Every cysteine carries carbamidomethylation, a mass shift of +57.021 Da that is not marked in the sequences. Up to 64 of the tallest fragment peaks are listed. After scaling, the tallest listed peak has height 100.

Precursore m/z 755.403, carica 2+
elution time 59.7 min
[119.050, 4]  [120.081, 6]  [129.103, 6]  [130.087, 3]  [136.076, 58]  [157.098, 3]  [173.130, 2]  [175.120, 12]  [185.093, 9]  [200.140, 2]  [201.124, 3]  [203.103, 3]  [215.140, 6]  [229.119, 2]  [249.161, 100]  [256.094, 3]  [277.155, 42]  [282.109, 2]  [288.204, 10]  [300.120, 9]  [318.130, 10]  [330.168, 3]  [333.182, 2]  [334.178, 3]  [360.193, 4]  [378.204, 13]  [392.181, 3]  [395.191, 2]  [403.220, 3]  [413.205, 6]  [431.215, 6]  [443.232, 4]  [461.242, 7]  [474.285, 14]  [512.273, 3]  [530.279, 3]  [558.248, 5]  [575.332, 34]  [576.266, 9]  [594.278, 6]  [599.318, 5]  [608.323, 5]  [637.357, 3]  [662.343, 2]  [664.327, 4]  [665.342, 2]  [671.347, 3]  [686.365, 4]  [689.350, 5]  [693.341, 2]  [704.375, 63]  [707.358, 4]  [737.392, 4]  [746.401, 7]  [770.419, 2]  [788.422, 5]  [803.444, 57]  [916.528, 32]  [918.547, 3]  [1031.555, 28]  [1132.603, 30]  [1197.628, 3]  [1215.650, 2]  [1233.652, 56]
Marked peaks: y1 +R (175.120); y2 +L (288.204); y3 +W (474.285); y4 +T (575.332); y5 +E (704.375); y6 +V (803.444); y7 +L (916.528); y8 +D (1031.555); y9 +T (1132.603); y10 +T (1233.652); b2 +YL (277.155); b3 +T (378.204); b5 +TD (594.278); b6 +L (707.358); y5-H2O (686.365); y10-H2O (1215.650); y10-H2O++ (608.323); b3-H2O (360.193); b4-H2O (461.242); b5-H2O (576.266); b6-H2O (689.350); b7-H2O (788.422); a2 (249.161); precursor-H2O++ (746.401); TT-H2O internal (185.093); DL-CO internal (201.124); TT internal (203.103); LT internal (215.140); DL internal (229.119); TTD-H2O internal (300.120); TTD internal (318.130); TDL internal (330.168); LTTD internal (431.215); imm(Y) (136.076)
Assignment: YLTTDLVETWLR
ID confidence: confident
Elemental formula: C70H108N16O21
Matched intensity: 87%
Cleavages seen: 10 of 11
Protein match: Protein Z-dependent protease inhibitor (SERPINA10, Q9UK55)
Neutral mass: 1508.791 Da
Order not fixed by the main ion series: Y1-L2

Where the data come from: The specimen is from Homo sapiens. Fragmentation type: HCD.